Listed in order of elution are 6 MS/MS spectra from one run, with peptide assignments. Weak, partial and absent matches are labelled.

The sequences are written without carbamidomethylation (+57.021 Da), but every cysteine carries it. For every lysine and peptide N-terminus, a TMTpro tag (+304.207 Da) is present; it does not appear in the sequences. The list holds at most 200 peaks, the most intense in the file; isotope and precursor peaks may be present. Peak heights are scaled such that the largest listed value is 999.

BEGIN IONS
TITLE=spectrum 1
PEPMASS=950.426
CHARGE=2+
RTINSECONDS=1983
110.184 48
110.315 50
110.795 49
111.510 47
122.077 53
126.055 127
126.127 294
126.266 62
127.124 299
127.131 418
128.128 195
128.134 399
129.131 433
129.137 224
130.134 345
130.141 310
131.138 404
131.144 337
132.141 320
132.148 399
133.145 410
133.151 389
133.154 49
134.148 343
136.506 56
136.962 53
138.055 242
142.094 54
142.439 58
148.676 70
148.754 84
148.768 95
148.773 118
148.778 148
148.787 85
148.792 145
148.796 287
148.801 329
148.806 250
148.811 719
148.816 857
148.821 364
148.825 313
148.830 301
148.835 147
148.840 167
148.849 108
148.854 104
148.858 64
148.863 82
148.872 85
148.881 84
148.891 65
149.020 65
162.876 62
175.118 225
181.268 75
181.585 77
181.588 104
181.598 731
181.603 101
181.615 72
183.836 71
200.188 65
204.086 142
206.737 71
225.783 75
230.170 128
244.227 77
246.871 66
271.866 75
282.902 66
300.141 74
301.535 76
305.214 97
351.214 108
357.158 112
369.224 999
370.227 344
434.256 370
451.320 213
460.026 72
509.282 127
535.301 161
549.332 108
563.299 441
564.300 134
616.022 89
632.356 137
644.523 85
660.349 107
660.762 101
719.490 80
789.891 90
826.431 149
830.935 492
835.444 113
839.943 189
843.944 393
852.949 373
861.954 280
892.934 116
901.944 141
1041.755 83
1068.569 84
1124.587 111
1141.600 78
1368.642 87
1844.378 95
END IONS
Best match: EEPPS(ph)PVETT(ph)PPR
Posterior probability: 75%
Other candidates: EEPPS(ph)PVET(ph)TPPR (15%); EEPPSPVET(ph)T(ph)PPR (5%)
These differ only in where the modification sits.
Assigned peaks for the first candidate: 175.12 [y1 +R]; 369.22 [y3 +PP]; 434.26 [b1 +E]; 563.30 [b2 +E]; 660.35 [b3 +P]; 351.21 [y3-H2O]; 660.76 [y11-NH3²⁺]; 826.43 [b5-H3PO4]; 535.30 [a2]; 632.36 [a3]; 305.21 [intact tag]; 126.13 [reporter]; 127.12 [reporter]; 127.13 [reporter]; 128.13 [reporter]; 128.13 [reporter]; 129.13 [reporter]; 129.14 [reporter]; 130.13 [reporter]; 130.14 [reporter]; 131.14 [reporter]; 131.14 [reporter]; 132.14 [reporter]; 132.15 [reporter]; 133.15 [reporter]; 133.15 [reporter]; 133.15 [reporter]; 134.15 [reporter]; 370.23 [y3 iso1]; 564.30 [b2 iso1]

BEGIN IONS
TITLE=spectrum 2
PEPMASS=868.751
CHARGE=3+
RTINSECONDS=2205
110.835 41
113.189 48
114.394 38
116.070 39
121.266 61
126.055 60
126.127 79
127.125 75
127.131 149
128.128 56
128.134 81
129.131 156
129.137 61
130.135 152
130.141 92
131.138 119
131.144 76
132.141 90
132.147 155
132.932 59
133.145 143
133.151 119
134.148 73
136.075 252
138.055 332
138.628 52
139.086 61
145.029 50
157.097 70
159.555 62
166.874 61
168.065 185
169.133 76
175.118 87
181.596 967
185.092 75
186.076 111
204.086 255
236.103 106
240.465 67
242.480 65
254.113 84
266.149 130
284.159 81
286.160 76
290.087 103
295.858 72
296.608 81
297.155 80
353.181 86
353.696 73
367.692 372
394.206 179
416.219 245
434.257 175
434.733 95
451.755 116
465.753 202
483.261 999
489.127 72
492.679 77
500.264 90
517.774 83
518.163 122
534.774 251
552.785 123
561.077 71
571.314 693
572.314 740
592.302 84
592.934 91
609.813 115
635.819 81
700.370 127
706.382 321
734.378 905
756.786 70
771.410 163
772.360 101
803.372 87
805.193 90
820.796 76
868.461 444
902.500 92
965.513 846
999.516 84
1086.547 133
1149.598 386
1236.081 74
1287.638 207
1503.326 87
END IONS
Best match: EHYPVSSPSS(ph)PSPPAQPGGVSR
Posterior probability: 45%
Other candidates: EHYPVS(ph)SPSSPSPPAQPGGVSR (25%); EHYPVSSPS(ph)SPSPPAQPGGVSR (15%); EHYPVSS(ph)PSSPSPPAQPGGVSR (15%)
These differ only in where the modification sits.
Assigned peaks for the first candidate: 175.12 [y1 +R]; 572.31 [y6]; 700.37 [y7 +Q]; 771.41 [y8 +A]; 434.73 [y9²⁺ +P]; 965.51 [y10 +P]; 483.26 [y10²⁺]; 1149.60 [y12 +PS]; 434.26 [b1 +E]; 571.31 [b2 +H]; 286.16 [b2²⁺]; 734.38 [b3 +Y]; 367.69 [b3²⁺]; 416.22 [b4²⁺ +P]; 465.75 [b5²⁺ +V]; 552.79 [b7²⁺ +SS]; 517.77 [y11-H2O²⁺]; 609.81 [y13-H3PO4²⁺]; 999.52 [b6-H2O]; 500.26 [b6-H2O²⁺]; 1086.55 [b7-H2O]; 592.30 [b8-H2O²⁺]; 635.82 [b9-H2O²⁺]; 706.38 [a3]; 157.10 [int. GV]; 185.09 [int. SP]; 266.15 [int. PPA]; 284.16 [int. PVS]; 297.16 [int. PAQ]; 353.18 [int. SPPA]; 394.21 [int. PPAQ]; 136.08 [imm. Y]; 126.13 [reporter]; 127.13 [reporter]; 127.13 [reporter]; 128.13 [reporter]; 128.13 [reporter]; 129.13 [reporter]; 129.14 [reporter]; 130.14 [reporter]; 130.14 [reporter]; 131.14 [reporter]; 131.14 [reporter]; 132.14 [reporter]; 132.15 [reporter]; 133.15 [reporter]; 133.15 [reporter]; 134.15 [reporter]

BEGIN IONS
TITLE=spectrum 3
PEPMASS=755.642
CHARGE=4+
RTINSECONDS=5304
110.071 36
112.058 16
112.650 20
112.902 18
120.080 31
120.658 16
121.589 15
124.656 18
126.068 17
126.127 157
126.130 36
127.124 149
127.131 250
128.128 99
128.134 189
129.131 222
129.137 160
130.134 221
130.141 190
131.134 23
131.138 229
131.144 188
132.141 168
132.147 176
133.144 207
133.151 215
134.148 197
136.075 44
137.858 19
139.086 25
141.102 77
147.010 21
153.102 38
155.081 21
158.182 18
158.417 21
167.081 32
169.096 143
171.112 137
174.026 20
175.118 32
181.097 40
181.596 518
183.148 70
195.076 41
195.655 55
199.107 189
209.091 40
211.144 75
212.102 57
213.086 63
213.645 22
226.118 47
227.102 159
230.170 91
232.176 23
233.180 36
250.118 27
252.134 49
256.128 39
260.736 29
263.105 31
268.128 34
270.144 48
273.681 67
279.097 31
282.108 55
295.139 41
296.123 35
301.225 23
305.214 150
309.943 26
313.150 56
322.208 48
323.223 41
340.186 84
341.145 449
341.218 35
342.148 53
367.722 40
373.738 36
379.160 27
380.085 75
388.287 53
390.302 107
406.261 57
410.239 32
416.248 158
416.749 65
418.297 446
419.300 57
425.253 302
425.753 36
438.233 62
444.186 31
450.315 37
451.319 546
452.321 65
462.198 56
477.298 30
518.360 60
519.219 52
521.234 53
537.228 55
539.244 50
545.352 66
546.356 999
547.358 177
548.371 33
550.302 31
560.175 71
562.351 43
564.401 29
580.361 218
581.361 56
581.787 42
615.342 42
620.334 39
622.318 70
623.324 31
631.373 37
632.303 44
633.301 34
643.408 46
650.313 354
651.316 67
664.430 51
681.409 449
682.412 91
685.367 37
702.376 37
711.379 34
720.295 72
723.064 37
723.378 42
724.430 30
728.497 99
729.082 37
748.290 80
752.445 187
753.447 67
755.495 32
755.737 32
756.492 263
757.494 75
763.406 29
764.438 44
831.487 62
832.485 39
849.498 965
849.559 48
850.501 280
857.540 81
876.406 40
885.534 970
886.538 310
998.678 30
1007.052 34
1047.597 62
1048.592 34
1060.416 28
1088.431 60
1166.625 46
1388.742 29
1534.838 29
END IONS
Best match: IQPLEPDS(ph)PTGLPENPTPATEK
Posterior probability: 95%
Assigned peaks: 451.32 [y1 +K]; 580.36 [y2 +E]; 681.41 [y3 +T]; 752.45 [y4 +A]; 849.50 [y5 +P]; 425.25 [y5²⁺]; 1047.60 [y7 +PT]; 651.32 [y21⁴⁺]; 418.30 [b1 +I]; 546.36 [b2 +Q]; 643.41 [b3 +P]; 885.53 [b5 +LE]; 562.35 [y2-H2O]; 367.72 [y4-H2O²⁺]; 831.49 [y5-H2O]; 416.25 [y5-H2O²⁺]; 685.37 [y10-H2O²⁺]; 1166.63 [b8-H3PO4]; 1534.84 [b12-H3PO4]; 390.30 [a1]; 518.36 [a2]; 857.54 [a5]; 141.10 [int. PA-CO]; 169.10 [int. PA]; 171.11 [int. GL]; 181.10 [int. PT-H2O]; 183.15 [int. PL-CO]; 199.11 [int. PT]; 209.09 [int. EP-H2O]; 211.14 [int. PL]; 212.10 [int. NP]; 213.09 [int. PD]; 226.12 [int. QP]; 227.10 [int. EP]; 252.13 [int. TPA-H2O]; 256.13 [int. PTG]; 270.14 [int. TPA]; 295.14 [int. NPT-H2O]; 313.15 [int. NPT]; 340.19 [int. PLE]; 341.15 [int. PEN]; 380.09 [int. PDS(ph)]; 539.24 [int. PENPT]; 305.21 [intact tag]; 126.13 [reporter]; 126.13 [reporter]; 127.12 [reporter]; 127.13 [reporter]; 128.13 [reporter]; 128.13 [reporter]; 129.13 [reporter]; 129.14 [reporter]; 130.13 [reporter]; 130.14 [reporter]; 131.13 [reporter]; 131.14 [reporter]; 131.14 [reporter]; 132.14 [reporter]; 132.15 [reporter]; 133.14 [reporter]; 133.15 [reporter]; 134.15 [reporter]; 342.15 [int. PEN iso1]; 416.75 [y5-H2O²⁺ iso1]; 419.30 [b1 iso1]; 425.75 [y5²⁺ iso1]; 452.32 [y1 iso1]; 547.36 [b2 iso1]; 581.36 [y2 iso1]; 682.41 [y3 iso1]; 753.45 [y4 iso1]; 832.49 [y5-H2O iso1]; 850.50 [y5 iso1]; 886.54 [b5 iso1]; 1048.59 [y7 iso1]

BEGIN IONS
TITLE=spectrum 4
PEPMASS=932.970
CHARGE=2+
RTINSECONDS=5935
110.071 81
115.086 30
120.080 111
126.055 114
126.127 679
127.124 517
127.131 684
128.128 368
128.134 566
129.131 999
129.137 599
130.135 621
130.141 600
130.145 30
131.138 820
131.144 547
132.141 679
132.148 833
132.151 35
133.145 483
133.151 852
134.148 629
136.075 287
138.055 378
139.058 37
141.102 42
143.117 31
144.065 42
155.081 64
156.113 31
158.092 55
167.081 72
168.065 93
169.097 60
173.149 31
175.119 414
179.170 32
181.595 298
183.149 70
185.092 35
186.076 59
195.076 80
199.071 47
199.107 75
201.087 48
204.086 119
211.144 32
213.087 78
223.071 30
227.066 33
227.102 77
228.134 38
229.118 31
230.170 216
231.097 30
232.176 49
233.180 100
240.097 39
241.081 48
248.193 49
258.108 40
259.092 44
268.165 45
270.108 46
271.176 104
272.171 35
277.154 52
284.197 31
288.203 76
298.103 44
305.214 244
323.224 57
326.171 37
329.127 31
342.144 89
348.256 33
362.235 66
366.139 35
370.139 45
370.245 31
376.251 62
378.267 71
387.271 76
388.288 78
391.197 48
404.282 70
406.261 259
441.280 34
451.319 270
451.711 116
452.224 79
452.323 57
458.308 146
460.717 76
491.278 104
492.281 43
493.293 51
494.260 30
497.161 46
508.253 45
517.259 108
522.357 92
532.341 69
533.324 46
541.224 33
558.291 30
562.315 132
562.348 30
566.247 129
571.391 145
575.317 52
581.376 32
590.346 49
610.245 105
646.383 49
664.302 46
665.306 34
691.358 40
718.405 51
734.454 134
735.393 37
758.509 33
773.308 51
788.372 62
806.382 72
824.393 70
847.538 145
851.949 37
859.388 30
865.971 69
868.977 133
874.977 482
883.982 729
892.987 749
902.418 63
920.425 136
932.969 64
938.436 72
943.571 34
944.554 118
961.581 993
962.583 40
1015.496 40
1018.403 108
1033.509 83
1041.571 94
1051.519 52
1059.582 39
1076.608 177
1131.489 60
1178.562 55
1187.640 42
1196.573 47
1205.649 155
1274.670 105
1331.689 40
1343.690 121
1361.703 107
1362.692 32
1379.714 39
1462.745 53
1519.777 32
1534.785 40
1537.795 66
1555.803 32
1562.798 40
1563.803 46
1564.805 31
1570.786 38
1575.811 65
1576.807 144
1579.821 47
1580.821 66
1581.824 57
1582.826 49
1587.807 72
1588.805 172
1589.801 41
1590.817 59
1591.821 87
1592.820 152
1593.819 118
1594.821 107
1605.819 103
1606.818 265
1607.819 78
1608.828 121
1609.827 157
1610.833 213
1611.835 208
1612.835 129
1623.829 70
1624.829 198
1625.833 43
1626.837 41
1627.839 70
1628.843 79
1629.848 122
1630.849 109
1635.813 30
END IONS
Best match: TSS(ph)EDNLYLAVLR
Posterior probability: 98%
Assigned peaks: 175.12 [y1 +R]; 288.20 [y2 +L]; 387.27 [y3 +V]; 458.31 [y4 +A]; 571.39 [y5 +L]; 734.45 [y6 +Y]; 847.54 [y7 +L]; 961.58 [y8 +N]; 1076.61 [y9 +D]; 1205.65 [y10 +E]; 406.26 [b1 +T]; 493.29 [b2 +S]; 1018.40 [b6]; 1131.49 [b7 +L]; 158.09 [y1-NH3]; 271.18 [y2-NH3]; 370.25 [y3-NH3]; 441.28 [y4-NH3]; 944.55 [y8-NH3]; 1059.58 [y9-NH3]; 1187.64 [y10-H2O]; 1274.67 [y11-H3PO4]; 1361.70 [y12-H3PO4]; 562.32 [b3-H3PO4]; 691.36 [b4-H3PO4]; 806.38 [b5-H3PO4]; 920.43 [b6-H3PO4]; 1033.51 [b7-H3PO4]; 1196.57 [b8-H3PO4]; 378.27 [a1]; 883.98 [precursor-H3PO4²⁺]; 932.97 [precursor²⁺]; 284.20 [int. LAV]; 391.20 [int. NLY]; 136.08 [imm. Y]; 305.21 [intact tag]; 126.13 [reporter]; 127.12 [reporter]; 127.13 [reporter]; 128.13 [reporter]; 128.13 [reporter]; 129.13 [reporter]; 129.14 [reporter]; 130.14 [reporter]; 130.14 [reporter]; 130.15 [reporter]; 131.14 [reporter]; 131.14 [reporter]; 132.14 [reporter]; 132.15 [reporter]; 132.15 [reporter]; 133.15 [reporter]; 133.15 [reporter]; 134.15 [reporter]; 962.58 [y8 iso1]

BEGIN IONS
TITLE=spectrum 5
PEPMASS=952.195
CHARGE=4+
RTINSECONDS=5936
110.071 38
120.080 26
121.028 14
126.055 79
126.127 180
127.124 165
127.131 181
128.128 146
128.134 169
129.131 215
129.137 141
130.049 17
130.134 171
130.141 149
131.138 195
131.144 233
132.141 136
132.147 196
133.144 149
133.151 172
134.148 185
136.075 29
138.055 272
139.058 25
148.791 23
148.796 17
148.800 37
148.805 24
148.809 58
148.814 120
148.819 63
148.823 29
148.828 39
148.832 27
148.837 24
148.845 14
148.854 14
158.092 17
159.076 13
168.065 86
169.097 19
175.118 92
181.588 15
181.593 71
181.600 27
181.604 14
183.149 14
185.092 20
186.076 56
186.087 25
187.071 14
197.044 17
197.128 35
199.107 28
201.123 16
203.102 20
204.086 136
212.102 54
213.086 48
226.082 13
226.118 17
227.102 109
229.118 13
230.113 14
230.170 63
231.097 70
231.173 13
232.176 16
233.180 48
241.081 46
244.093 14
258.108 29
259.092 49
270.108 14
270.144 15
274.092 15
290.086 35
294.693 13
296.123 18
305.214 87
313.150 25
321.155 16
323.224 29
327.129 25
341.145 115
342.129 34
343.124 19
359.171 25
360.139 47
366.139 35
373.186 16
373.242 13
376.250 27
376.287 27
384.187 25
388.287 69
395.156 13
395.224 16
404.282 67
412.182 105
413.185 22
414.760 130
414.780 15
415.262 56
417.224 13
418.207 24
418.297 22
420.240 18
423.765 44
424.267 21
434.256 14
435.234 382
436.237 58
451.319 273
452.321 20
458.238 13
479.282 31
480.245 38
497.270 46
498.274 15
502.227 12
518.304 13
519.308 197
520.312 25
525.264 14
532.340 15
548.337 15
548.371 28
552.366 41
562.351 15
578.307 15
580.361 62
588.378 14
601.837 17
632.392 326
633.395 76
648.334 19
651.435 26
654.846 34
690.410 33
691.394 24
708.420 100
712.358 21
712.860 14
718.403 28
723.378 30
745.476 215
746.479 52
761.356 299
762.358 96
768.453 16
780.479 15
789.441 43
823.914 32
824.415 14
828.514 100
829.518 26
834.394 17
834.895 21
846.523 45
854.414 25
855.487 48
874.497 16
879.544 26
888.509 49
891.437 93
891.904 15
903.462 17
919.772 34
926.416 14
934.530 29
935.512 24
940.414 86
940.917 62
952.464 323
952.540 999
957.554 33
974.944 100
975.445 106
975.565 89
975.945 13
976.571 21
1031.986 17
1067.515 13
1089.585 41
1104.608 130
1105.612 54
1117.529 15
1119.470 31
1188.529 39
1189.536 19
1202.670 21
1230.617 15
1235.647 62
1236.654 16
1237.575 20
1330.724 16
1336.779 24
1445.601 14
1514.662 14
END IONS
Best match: VDIITEEMPENALPS(ph)DEDDKDPNDPYR
Posterior probability: 99%
Assigned peaks: 175.12 [y1 +R]; 435.23 [y3 +PY]; 761.36 [y6 +PND]; 654.85 [y8²⁺ +KD]; 712.36 [y9²⁺ +D]; 834.39 [y11²⁺ +ED]; 891.90 [y12²⁺ +D]; 404.28 [b1 +V]; 519.31 [b2 +D]; 632.39 [b3 +I]; 745.48 [b4 +I]; 846.52 [b5 +T]; 975.57 [b6 +E]; 1104.61 [b7 +E]; 1235.65 [b8 +M]; 158.09 [y1-NH3]; 321.16 [y2-NH3]; 417.22 [y3-H2O]; 418.21 [y3-NH3]; 926.42 [y13-H3PO4²⁺]; 974.94 [y14-H3PO4²⁺]; 828.51 [b5-H2O]; 957.55 [b6-H2O]; 376.29 [a1]; 327.13 [int. DPN]; 341.15 [int. PEN]; 342.13 [int. TEE-H2O]; 360.14 [int. TEE]; 412.18 [int. PENA]; 525.26 [int. PENAL]; 136.08 [imm. Y]; 305.21 [intact tag]; 126.13 [reporter]; 127.12 [reporter]; 127.13 [reporter]; 128.13 [reporter]; 128.13 [reporter]; 129.13 [reporter]; 129.14 [reporter]; 130.13 [reporter]; 130.14 [reporter]; 131.14 [reporter]; 131.14 [reporter]; 132.14 [reporter]; 132.15 [reporter]; 133.14 [reporter]; 133.15 [reporter]; 134.15 [reporter]; 413.19 [int. PENA iso1]; 436.24 [y3 iso1]; 520.31 [b2 iso1]; 633.40 [b3 iso1]; 712.86 [y9²⁺ iso1]; 746.48 [b4 iso1]; 762.36 [y6 iso1]; 829.52 [b5-H2O iso1]; 834.90 [y11²⁺ iso1]; 975.45 [y14-H3PO4²⁺ iso1]; 975.95 [y14-H3PO4²⁺ iso2]; 976.57 [b6 iso1]; 1105.61 [b7 iso1]; 1236.65 [b8 iso1]

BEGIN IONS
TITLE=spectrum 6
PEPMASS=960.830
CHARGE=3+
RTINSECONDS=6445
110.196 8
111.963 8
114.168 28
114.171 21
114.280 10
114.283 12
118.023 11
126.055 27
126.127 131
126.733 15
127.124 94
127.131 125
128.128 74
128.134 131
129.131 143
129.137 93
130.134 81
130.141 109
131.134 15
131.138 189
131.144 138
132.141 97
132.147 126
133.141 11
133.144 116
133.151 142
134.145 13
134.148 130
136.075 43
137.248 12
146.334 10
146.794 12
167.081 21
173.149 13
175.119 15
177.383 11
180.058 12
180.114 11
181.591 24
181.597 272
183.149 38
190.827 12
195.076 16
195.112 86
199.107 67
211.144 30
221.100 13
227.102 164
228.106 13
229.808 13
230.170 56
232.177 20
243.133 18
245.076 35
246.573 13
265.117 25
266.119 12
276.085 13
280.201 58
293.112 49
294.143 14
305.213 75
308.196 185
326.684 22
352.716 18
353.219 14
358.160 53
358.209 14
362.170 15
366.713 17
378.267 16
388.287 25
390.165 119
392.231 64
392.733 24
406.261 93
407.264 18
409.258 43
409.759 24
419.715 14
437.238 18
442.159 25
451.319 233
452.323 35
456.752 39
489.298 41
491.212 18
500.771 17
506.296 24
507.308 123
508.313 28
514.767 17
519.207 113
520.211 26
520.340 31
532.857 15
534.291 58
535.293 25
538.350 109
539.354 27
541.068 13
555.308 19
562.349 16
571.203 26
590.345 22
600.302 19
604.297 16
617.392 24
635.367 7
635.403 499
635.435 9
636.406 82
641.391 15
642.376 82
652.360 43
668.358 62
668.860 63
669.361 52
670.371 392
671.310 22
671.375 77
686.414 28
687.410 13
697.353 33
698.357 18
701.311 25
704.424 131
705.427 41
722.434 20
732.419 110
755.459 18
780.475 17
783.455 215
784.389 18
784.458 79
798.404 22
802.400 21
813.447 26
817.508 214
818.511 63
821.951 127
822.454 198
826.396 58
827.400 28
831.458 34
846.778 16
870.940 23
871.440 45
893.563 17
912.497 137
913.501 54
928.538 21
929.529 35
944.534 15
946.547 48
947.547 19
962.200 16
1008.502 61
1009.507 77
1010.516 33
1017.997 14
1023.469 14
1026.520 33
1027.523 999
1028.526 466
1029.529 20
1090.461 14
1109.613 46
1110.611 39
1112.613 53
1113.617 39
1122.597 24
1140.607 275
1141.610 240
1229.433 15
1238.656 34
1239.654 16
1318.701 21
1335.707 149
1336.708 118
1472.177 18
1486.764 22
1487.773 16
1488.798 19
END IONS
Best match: TTYLEDLPPLPEYELS(ph)PSK
Posterior probability: 99%
Assigned peaks: 451.32 [y1 +K]; 538.35 [y2 +S]; 635.40 [y3 +P]; 802.40 [y4 +S(ph)]; 604.30 [y7²⁺ +YEL]; 870.94 [y12²⁺]; 406.26 [b1 +T]; 507.31 [b2 +T]; 670.37 [b3 +Y]; 783.46 [b4 +L]; 912.50 [b5 +E]; 1027.52 [b6 +D]; 1140.61 [b7 +L]; 520.34 [y2-H2O]; 617.39 [y3-H2O]; 704.42 [y4-H3PO4]; 784.39 [y4-H2O]; 352.72 [y4-H3PO4²⁺]; 817.51 [y5-H3PO4]; 409.26 [y5-H3PO4²⁺]; 946.55 [y6-H3PO4]; 1026.52 [y6-H2O]; 1109.61 [y7-H3PO4]; 555.31 [y7-H3PO4²⁺]; 1238.66 [y8-H3PO4]; 1335.71 [y9-H3PO4]; 668.36 [y9-H3PO4²⁺]; 821.95 [y12-H3PO4²⁺]; 489.30 [b2-H2O]; 652.36 [b3-H2O]; 1009.51 [b6-H2O]; 1122.60 [b7-H2O]; 378.27 [a1]; 642.38 [a3]; 755.46 [a4]; 1112.61 [a7]; 183.15 [int. LP-CO]; 195.11 [int. PP]; 199.11 [int. PE-CO]; 211.14 [int. LP]; 227.10 [int. PE]; 243.13 [int. LE]; 245.08 [int. ED]; 265.12 [int. TY]; 293.11 [int. EY]; 308.20 [int. LPP]; 358.16 [int. LED]; 390.17 [int. PEY]; 437.24 [int. PLPE]; 519.21 [int. PEYE]; 534.29 [int. PPLPE]; 600.30 [int. PLPEY]; 697.35 [int. PPLPEY]; 136.08 [imm. Y]; 305.21 [intact tag]; 126.13 [reporter]; 127.12 [reporter]; 127.13 [reporter]; 128.13 [reporter]; 128.13 [reporter]; 129.13 [reporter]; 129.14 [reporter]; 130.13 [reporter]; 130.14 [reporter]; 131.13 [reporter]; 131.14 [reporter]; 131.14 [reporter]; 132.14 [reporter]; 132.15 [reporter]; 133.14 [reporter]; 133.14 [reporter]; 133.15 [reporter]; 134.15 [reporter]; 134.15 [reporter]; 228.11 [int. PE iso1]; 353.22 [y4-H3PO4²⁺ iso1]; 407.26 [b1 iso1]; 409.76 [y5-H3PO4²⁺ iso1]; 452.32 [y1 iso1]; 508.31 [b2 iso1]; 520.21 [int. PEYE iso1]; 535.29 [int. PPLPE iso1]; 539.35 [y2 iso1]; 636.41 [y3 iso1]; 668.86 [y9-H3PO4²⁺ iso1]; 669.36 [y9-H3PO4²⁺ iso2]; 671.38 [b3 iso1]; 698.36 [int. PPLPEY iso1]; 705.43 [y4-H3PO4 iso1]; 784.46 [b4 iso1]; 818.51 [y5-H3PO4 iso1]; 822.45 [y12-H3PO4²⁺ iso1]; 871.44 [y12²⁺ iso1]; 913.50 [b5 iso1]; 947.55 [y6-H3PO4 iso1]; 1010.52 [b6-H2O iso1]; 1028.53 [b6 iso1]; 1029.53 [b6 iso2]; 1110.61 [y7-H3PO4 iso1]; 1113.62 [a7 iso1]; 1141.61 [b7 iso1]; 1239.65 [y8-H3PO4 iso1]; 1336.71 [y9-H3PO4 iso1]

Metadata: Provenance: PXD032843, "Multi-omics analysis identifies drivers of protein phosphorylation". The material is from Mus musculus. The sample: strain: Collaborative Cross strains (mixed in multiplex); material: heart; treatment: fasted 6 hours; extract: Fe-NTA phosphopeptide enrichment; multiplexed samples: male and female mice of 58 Collaborative Cross strains plus pooled reference. Protein digestion was performed with trypsin. Acquired with HCD fragmentation.